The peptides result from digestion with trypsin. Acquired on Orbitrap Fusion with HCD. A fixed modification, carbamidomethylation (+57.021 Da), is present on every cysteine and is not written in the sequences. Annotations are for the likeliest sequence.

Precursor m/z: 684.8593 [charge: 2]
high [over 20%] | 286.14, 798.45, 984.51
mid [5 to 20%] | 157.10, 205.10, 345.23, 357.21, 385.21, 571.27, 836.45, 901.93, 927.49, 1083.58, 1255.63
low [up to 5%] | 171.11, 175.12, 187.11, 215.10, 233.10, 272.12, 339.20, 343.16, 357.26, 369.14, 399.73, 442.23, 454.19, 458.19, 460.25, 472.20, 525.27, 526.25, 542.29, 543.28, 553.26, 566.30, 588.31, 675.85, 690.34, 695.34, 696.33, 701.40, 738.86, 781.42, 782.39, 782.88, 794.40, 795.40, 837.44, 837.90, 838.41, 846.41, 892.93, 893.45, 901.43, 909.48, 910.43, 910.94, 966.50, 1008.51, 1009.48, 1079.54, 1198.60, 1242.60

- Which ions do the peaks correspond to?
  175.12 = y_1 | 345.23 = y_3 | 460.25 = y_4 | 588.31 = y_5 | 701.40 = y_6 | 798.45 = y_7 | 399.73 = y_7^2+ | 927.49 = y_8 | 984.51 = y_9 | 1083.58 = y_10 | 542.29 = y_10^2+ | 1198.60 = y_11 | 1255.63 = y_12 | 171.11 = b_2 | 286.14 = b_3 | 385.21 = b_4 | 442.23 = b_5 | 571.27 = b_6 | 909.48 = b_9 | 966.50 = y_9-18 | 553.26 = b_6-18 | 357.21 = a_4 | 543.28 = a_6 | 675.85 = parent-18^2+ | 157.10 = internal VG | 187.11 = internal DV-28 | 215.10 = internal DV | 272.12 = internal GDV | 339.20 = internal PLQ

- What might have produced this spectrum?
    LGDVGEPLQDGLR - 99%

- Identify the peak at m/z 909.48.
  m/z 909.48: b_9, the first 9 residues (LGDVGEPLQ), charge 1+.